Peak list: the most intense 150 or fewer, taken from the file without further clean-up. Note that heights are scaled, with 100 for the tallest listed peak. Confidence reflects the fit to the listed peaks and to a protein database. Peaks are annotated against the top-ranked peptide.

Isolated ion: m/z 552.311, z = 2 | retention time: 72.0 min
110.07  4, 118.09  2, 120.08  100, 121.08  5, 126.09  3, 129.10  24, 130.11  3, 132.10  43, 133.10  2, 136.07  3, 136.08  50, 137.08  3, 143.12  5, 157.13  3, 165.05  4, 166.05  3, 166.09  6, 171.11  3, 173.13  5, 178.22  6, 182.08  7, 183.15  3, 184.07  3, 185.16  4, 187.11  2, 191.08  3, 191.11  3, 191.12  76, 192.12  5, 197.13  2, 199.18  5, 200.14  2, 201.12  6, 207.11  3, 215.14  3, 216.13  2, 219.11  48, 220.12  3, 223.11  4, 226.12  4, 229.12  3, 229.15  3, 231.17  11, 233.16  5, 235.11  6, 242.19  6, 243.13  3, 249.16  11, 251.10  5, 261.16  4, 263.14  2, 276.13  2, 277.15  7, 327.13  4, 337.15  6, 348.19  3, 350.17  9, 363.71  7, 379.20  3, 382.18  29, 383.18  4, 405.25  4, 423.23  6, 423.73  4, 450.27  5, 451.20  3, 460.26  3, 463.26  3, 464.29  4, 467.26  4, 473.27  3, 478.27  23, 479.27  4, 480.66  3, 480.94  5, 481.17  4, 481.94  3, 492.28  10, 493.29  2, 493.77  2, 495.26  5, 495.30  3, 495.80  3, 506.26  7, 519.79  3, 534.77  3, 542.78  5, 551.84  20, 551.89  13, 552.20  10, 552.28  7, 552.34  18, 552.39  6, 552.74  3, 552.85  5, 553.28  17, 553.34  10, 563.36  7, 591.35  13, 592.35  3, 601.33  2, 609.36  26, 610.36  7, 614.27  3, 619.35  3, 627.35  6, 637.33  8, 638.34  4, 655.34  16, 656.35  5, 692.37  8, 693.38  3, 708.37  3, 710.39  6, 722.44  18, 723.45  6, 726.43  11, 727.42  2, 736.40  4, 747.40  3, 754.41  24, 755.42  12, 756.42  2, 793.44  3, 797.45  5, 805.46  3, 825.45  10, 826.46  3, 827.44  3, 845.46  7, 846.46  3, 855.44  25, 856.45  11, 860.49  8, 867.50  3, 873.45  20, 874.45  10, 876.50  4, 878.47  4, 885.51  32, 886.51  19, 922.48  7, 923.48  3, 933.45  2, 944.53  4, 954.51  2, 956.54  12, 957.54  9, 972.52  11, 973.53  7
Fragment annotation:
Imm-F: 120.08
Imm-F isotope: 121.08
y1: 132.10
y1 isotope: 133.10
Imm-Y: 136.08
Imm-Y isotope: 137.08
a2: 191.12
a2 isotope: 192.12
internal-AY-CO: 207.11
internal-KS: 216.13
b2: 219.11
b2 isotope: 220.12
internal-SY-CO: 223.11
y2: 231.17
internal-AY: 235.11
internal-IK: 242.19
internal-YI-CO: 249.16
internal-SY: 251.10
internal-YV: 263.14
internal-YI: 277.15
internal-AYI: 348.19
internal-SYV: 350.17
internal-KSY: 379.20
b3: 382.18
b3 isotope: 383.18
internal-YIK: 405.25
y4-H2O: 463.26
a4: 467.26
internal-KSYV: 478.27
internal-KSYV isotope: 479.27
internal-YIKS: 492.28
internal-YIKS isotope: 493.29
b4: 495.26
y5-H2O: 591.35
y5-H2O isotope: 592.35
y5: 609.36
y5 isotope: 610.36
b6-H2O: 692.37
b6: 710.39
y6: 722.44
y6 isotope: 723.45
a7: 845.46
a7 isotope: 846.46
b7-H2O: 855.44
b7-H2O isotope: 856.45
y7-H2O: 867.50
b7: 873.45
b7 isotope: 874.45
y7: 885.51
y7 isotope: 886.51
a8: 944.53
b8-H2O: 954.51
y8: 956.54
y8 isotope: 957.54
b8: 972.52
b8 isotope: 973.53
Rank 1: FAYIKSYVL
Confidence in the match: secure
Mods: none
Chemical formula: C56H82N10O13
Calculated mass: 1102.6063 Da
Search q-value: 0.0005
Measured neutral mass: 1102.607 Da

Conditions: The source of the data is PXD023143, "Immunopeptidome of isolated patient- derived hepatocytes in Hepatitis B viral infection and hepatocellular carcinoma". The sample was prepared from Homo sapiens. Experimental condition: extract: HLA-I bound peptides (immunoprecipitation). Protease treatment was omitted before the peptides were measured. Mass spectrometer: Orbitrap Fusion Lumos. Fragmentation method: HCD.